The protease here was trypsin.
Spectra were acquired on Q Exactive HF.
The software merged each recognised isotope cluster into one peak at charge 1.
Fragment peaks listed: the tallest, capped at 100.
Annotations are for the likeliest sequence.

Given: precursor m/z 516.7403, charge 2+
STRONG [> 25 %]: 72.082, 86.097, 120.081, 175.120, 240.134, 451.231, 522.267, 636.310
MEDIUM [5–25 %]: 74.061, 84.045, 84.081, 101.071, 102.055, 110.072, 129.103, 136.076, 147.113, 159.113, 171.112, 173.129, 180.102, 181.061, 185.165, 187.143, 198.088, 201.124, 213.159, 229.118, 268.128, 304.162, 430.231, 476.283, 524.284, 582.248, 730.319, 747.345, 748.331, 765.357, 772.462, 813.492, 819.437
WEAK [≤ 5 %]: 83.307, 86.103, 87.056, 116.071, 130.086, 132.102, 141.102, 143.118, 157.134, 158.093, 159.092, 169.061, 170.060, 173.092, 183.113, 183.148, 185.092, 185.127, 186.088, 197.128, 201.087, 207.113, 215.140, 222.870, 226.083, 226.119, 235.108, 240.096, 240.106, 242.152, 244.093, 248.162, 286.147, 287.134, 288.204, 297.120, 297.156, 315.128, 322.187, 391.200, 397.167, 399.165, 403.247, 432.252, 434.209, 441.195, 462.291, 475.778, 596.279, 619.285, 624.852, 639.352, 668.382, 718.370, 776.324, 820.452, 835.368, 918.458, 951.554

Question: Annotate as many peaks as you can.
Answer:
m/z 72.082: imm. V
m/z 84.045: a1
m/z 87.056: imm. N
m/z 101.071: imm. Q
m/z 102.055: imm. E
m/z 120.081: imm. F
m/z 158.093: y1-NH3
m/z 169.061: b2
m/z 175.120: y1
m/z 186.088: int NA
m/z 201.124: int VE-CO
m/z 226.083: int EN-H2O
m/z 229.118: int VE
m/z 240.134: a3
m/z 244.093: int EN
m/z 268.128: b3
m/z 286.147: y2-H2O
m/z 287.134: y2-NH3
m/z 297.120: int ENA-H2O
m/z 304.162: y2
m/z 315.128: int ENA
m/z 397.167: b4
m/z 434.209: y3-NH3
m/z 451.231: y3
m/z 522.267: y4
m/z 582.248: b6
m/z 619.285: y5-NH3
m/z 636.310: y5
m/z 747.345: y6-H2O
m/z 748.331: y6-NH3
m/z 765.357: y6

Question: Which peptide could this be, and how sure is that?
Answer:
1. [-17.0265]-QGVENAFER [very high, 99%]

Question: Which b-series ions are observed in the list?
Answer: b2, b3, b4 and b6.

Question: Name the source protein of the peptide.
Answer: Linoleate diol synthase (SMACR_09193, A0A8S9A3N1), residues 57 to 65.

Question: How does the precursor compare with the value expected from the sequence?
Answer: The error is -1.1 ppm relative to the theoretical m/z of 516.7409.

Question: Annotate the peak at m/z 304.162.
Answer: m/z 304.162 is labelled y2, which refers to the last 2 residues (ER), charge 1+.